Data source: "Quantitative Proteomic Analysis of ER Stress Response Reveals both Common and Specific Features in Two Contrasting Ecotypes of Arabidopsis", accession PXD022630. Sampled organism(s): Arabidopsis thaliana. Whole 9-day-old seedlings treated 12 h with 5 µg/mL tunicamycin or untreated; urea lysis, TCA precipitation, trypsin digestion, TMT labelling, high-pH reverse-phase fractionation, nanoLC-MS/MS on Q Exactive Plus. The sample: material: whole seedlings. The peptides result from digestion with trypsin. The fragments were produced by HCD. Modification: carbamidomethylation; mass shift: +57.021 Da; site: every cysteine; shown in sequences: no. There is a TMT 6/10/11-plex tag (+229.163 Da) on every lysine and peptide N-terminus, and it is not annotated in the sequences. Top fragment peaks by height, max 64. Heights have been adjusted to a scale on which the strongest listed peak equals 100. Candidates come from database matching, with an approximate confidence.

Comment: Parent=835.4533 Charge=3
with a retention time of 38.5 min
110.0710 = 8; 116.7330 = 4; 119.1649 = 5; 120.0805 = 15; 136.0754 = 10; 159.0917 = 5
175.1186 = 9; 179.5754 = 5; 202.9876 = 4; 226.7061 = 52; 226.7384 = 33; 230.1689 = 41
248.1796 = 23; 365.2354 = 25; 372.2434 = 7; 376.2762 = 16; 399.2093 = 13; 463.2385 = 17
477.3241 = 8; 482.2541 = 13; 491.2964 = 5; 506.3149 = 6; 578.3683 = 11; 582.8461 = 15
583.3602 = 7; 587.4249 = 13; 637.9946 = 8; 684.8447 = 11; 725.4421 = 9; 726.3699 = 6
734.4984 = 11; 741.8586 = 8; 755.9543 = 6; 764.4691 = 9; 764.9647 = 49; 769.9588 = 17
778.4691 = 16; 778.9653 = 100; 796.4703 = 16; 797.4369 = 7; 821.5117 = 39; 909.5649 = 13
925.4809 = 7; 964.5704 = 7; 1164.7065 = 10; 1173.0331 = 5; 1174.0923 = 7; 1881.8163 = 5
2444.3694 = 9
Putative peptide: DHPFAQLSGADNIIAFTTK
ID confidence: 0.99
PTMs: only the fixed ones
Chemical formula: C108[13C]8H180N26[15N]2O33
Share of listed intensity explained: 30%
Precursor neutral mass: 2503.338 Da
Residues the ladder does not order: D1-H2, P3-F4, L7-D11
Annotation:
110.0710 = 8 = imm. H; 116.7330 = 4 = ?; 119.1649 = 5 = ?; 120.0805 = 15 = imm. F; 136.0754 = 10 = ?; 159.0917 = 5 = ?
175.1186 = 9 = ?; 179.5754 = 5 = ?; 202.9876 = 4 = ?; 226.7061 = 52 = ?; 226.7384 = 33 = ?; 230.1689 = 41 = intact tag
248.1796 = 23 = ?; 365.2354 = 25 = ?; 372.2434 = 7 = ?; 376.2762 = 16 = y1; 399.2093 = 13 = b5 2+; 463.2385 = 17 = b6 2+
477.3241 = 8 = y2; 482.2541 = 13 = b2; 491.2964 = 5 = ?; 506.3149 = 6 = ?; 578.3683 = 11 = y3; 582.8461 = 15 = ?
583.3602 = 7 = ?; 587.4249 = 13 = ?; 637.9946 = 8 = ?; 684.8447 = 11 = b11 2+; 725.4421 = 9 = y4; 726.3699 = 6 = b4
734.4984 = 11 = ?; 741.8586 = 8 = b12 2+; 755.9543 = 6 = ?; 764.4691 = 9 = ?; 764.9647 = 49 = ?; 769.9588 = 17 = ?
778.4691 = 16 = y5-H2O; 778.9653 = 100 = ?; 796.4703 = 16 = y5; 797.4369 = 7 = ?; 821.5117 = 39 = ?; 909.5649 = 13 = y6
925.4809 = 7 = b6; 964.5704 = 7 = ?; 1164.7065 = 10 = ?; 1173.0331 = 5 = ?; 1174.0923 = 7 = ?; 1881.8163 = 5 = ?
2444.3694 = 9 = ?